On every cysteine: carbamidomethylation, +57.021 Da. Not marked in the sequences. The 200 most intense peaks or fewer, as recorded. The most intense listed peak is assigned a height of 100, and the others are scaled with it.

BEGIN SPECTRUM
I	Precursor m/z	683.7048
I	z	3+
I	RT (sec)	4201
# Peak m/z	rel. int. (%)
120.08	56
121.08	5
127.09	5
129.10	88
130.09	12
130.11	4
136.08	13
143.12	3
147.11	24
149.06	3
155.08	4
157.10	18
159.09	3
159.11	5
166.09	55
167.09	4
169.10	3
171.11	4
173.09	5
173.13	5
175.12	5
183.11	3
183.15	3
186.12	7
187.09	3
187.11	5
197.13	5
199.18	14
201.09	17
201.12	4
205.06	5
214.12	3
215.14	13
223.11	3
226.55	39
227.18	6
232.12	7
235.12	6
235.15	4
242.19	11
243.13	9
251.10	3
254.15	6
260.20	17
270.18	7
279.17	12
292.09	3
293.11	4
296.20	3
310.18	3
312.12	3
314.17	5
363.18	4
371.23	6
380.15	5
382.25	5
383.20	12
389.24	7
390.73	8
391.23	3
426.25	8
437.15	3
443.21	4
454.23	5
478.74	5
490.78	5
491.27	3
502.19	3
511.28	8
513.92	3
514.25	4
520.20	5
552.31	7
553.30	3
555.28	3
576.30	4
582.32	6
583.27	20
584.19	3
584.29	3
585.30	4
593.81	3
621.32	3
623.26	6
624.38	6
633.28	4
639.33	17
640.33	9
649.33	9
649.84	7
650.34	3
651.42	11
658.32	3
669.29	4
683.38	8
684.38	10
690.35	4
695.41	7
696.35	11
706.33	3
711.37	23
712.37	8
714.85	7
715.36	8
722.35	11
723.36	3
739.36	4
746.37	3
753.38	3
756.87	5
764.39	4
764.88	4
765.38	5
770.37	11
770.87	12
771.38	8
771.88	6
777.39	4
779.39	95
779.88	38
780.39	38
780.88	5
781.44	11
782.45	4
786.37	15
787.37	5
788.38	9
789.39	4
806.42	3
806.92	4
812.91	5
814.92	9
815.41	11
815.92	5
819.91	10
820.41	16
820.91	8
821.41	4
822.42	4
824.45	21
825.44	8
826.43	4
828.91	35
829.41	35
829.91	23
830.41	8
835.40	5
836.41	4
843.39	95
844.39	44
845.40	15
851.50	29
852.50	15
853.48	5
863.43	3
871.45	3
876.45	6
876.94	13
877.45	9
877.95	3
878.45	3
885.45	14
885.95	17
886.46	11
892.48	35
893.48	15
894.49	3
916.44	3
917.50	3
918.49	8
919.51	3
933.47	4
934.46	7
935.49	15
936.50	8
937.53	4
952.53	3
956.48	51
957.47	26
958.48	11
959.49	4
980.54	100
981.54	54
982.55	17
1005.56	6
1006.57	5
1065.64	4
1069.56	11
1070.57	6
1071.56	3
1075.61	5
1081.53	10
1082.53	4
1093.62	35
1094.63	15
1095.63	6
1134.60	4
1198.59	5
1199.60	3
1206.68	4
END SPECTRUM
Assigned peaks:
* 147.11 = y1 +K
* 260.20 = y2 +I
* 389.24 = y3 +E
* 552.31 = y4 +Y
* 639.33 = y5 +S
* 786.37 = y6 +M(+15.99)
* 843.39 = y7 +G
* 956.48 = y8 +I
* 478.74 = y8 2+
* 1069.56 = y9 +I
* 1198.59 = y10 +E
* 826.43 = y15 2+
* 157.10 = b2 +GV
* 270.18 = b3 +I
* 651.42 = b7
* 390.73 = b8 2+ +E
* 851.50 = b9 +A
* 426.25 = b9 2+
* 980.54 = b10 +E
* 490.78 = b10 2+
* 1093.62 = b11 +I
* 130.09 = y1-NH3
* 371.23 = y3-H2O
* 621.32 = y5-H2O
* 892.48 = y8-CH4SO
* 1005.56 = y9-CH4SO
* 1134.60 = y10-CH4SO
* 1075.61 = b11-H2O
* 129.10 = a2
* 242.19 = a3
* 127.09 = int(PG-CO)
* 143.12 = int(IG-CO)
* 155.08 = int(PG)
* 171.11 = int(IG)
* 173.09 = int(EA-CO)
* 199.18 = int(II-CO)
* 201.09 = int(EA)
* 205.06 = int(GM(+15.99))
* 215.14 = int(EI-CO)
* 223.11 = int(SY-CO)
* 227.18 = int(II)
* 243.13 = int(EI)
* 251.10 = int(SY)
* 254.15 = int(PGV)
* 292.09 = int(GM(+15.99)S)
* 293.11 = int(YE)
* 314.17 = int(AEI)
* 380.15 = int(SYE)
* 382.25 = int(KPGV)
* 443.21 = int(EAEI)
* 454.23 = int(PGVEA)
* 136.08 = imm(Y)
* 130.11 = a2 isotope
* 391.23 = b8 2+ isotope
* 640.33 = y5 isotope
* 787.37 = y6 isotope
* 844.39 = y7 isotope
* 845.40 = y7 2nd isotope
* 852.50 = b9 isotope
* 893.48 = y8-CH4SO isotope
* 894.49 = y8-CH4SO 2nd isotope
* 957.47 = y8 isotope
* 958.48 = y8 2nd isotope
* 959.49 = y8 3rd isotope
* 981.54 = b10 isotope
* 982.55 = b10 2nd isotope
* 1006.57 = y9-CH4SO isotope
* 1094.63 = b11 isotope
* 1095.63 = b11 2nd isotope
* 1199.60 = y10 isotope
Proposed peptide: GVIKPGVEAEIIGM(+15.99)SYEIK
Probability correct: 99%
Modifications: oxidation on M14 | Theoretical neutral mass: 2048.0864 Da | Explained intensity: 47% | Protein match: Elongation factor Tu (tuf, H9UD99) | Position in protein: 238-256 | Taxon: Fervidobacterium pennivorans | Neutral mass: 2048.093 Da

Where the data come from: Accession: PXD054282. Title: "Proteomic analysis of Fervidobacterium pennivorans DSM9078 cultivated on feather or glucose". The sample is from Fervidobacterium pennivorans DSM 9078. The study asks which enzymes the thermophilic anaerobe Fervidobacterium pennivorans DSM 9078 uses to degrade chicken feather keratin. Cells were grown with feather or glucose as the sole carbon source, and both the cellular proteome and the exoproteome were analysed by label-free shotgun proteomics. Recorded for this sample: strain: DSM 9078; genome: CP003260. Proteolysis was carried out with trypsin. Acquisition instrument: Orbitrap Exploris 480.